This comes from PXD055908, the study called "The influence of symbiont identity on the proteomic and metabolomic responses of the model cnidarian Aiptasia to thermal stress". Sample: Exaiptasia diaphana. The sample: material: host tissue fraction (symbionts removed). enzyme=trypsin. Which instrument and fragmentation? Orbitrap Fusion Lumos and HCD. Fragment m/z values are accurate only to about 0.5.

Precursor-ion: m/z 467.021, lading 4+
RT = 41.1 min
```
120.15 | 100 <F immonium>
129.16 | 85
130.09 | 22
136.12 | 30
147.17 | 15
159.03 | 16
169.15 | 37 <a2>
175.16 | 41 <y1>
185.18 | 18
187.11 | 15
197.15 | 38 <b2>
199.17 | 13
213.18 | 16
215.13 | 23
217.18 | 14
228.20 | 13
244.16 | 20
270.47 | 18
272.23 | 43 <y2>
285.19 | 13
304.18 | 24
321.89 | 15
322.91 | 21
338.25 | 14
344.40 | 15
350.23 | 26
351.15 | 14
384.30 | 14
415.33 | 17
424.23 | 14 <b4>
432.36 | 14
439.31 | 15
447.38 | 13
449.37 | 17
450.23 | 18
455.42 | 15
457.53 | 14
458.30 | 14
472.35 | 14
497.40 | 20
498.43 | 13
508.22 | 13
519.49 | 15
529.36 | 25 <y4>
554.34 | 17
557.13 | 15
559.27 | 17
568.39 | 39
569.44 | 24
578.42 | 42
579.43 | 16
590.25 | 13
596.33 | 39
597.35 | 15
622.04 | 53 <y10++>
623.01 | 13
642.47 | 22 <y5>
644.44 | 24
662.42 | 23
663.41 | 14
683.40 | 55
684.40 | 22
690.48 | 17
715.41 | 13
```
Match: PVLNAKPNFEILKEPR [confident, 99%]
PTMs: none
Explained intensity: 25%
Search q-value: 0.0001
Protein's organism: Exaiptasia diaphana
Measured neutral mass: 1864.055 Da